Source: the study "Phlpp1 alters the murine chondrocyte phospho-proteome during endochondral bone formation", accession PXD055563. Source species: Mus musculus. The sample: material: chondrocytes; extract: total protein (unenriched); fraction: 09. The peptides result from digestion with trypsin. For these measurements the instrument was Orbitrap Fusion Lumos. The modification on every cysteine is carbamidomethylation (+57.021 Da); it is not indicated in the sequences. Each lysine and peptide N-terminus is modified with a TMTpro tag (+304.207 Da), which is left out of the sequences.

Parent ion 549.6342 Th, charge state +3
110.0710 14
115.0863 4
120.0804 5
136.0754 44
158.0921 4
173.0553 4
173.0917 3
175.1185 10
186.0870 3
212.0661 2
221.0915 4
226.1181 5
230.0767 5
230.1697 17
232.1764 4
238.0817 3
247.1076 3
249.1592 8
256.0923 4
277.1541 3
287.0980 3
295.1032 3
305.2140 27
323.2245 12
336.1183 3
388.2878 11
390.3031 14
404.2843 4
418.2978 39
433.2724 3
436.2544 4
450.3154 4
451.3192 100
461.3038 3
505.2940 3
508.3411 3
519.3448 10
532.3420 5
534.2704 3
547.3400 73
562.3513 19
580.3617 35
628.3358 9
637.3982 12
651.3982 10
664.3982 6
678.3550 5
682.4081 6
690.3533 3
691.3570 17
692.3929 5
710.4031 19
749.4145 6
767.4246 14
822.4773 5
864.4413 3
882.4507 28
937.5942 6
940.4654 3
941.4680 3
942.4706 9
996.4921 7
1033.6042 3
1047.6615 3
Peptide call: LEYGDNAEK (99%)
Elemental formula: C60[13C]14H117N13[15N]4O24; Error: -0.0 ppm; Share of listed intensity explained: 68%; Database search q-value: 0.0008; Observed mass: 1645.881 Da
Fragment ions: y1 = 451.3192, y2 = 580.3617, y3 = 651.3982, b1 = 418.2978, b2 = 547.3400, b3 = 710.4031, b4 = 767.4246, b5 = 882.4507, b6 = 996.4921, y2-H2O = 562.3513, b3-H2O = 692.3929, b4-H2O = 749.4145, b5-H2O = 864.4413, a1 = 390.3031, a2 = 519.3448, a3 = 682.4081, internal-NA-CO = 158.0921, internal-GD = 173.0553, internal-NA = 186.0870, internal-YG = 221.0915, internal-DN = 230.0767, internal-GDN = 287.0980, internal-YGD = 336.1183, immonium Y = 136.0754, tag ion = 305.2140